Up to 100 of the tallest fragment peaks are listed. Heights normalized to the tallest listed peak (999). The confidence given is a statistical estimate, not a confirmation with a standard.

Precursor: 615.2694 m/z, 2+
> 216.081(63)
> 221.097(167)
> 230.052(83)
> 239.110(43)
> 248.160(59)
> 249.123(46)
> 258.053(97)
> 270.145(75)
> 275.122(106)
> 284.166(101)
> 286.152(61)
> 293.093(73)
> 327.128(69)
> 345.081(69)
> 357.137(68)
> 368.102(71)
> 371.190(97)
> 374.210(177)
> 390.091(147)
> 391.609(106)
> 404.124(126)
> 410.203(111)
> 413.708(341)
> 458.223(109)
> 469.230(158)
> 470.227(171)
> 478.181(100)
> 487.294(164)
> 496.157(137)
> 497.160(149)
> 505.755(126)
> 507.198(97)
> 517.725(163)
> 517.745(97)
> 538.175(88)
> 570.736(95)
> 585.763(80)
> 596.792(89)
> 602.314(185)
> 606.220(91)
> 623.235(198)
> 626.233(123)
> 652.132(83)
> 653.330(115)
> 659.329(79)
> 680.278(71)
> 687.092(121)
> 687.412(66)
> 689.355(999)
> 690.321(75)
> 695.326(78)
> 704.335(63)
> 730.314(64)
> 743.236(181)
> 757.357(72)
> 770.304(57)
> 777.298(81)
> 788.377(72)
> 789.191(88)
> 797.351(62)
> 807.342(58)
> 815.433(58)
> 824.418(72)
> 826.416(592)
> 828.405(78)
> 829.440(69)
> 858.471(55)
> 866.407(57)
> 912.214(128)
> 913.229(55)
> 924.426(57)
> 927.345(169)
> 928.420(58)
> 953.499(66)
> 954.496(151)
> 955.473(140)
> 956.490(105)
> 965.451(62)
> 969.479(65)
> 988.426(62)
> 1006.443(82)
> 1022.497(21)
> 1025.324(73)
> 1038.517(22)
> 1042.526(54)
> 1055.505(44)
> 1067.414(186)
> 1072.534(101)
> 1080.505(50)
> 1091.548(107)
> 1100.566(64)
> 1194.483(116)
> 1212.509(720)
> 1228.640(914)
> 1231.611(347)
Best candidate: C[Carbamidomethyl]DQHSDIAQR
Certainty: confident, 99%
Other candidates: none
Modifications: carbamidomethylation on C1; Molecular formula: C47H76N18O19S; Monoisotopic mass: 1228.5255 Da; Precursor mass error: -1.0 ppm; Intensity explained: 27%; Cleavages seen: 6 of 9; Protein match: Endoplasmic reticulum resident protein 44 (Erp44, Q9D1Q6); Residues: 92-101; Peptide ends: one end was not made by the enzyme; Order taken from the database: C1-Q3, Q9-R10
Assigned peaks: 689.355: y6, 826.416: y7, 413.708: y7^2, 602.314: y5, 743.236: b6, 374.210: y3, 927.345: b8, 487.294: y4, 469.230: y8-NH3^2, 404.124: b3, 258.053: b2-H2O, 286.152: y2-NH3

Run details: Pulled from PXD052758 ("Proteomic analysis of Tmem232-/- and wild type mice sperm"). Biological source: Mus musculus. Experimental condition: material: sperm from caudal epididymis; time: 8 weeks old; multiplexed genotypes: Tmem232 knockout and wild type. The digest was prepared with trypsin. MS/MS acquired on timsTOF Pro. The peak lists were processed by MaxQuant, which moves fragments of known charge to their 1+ m/z.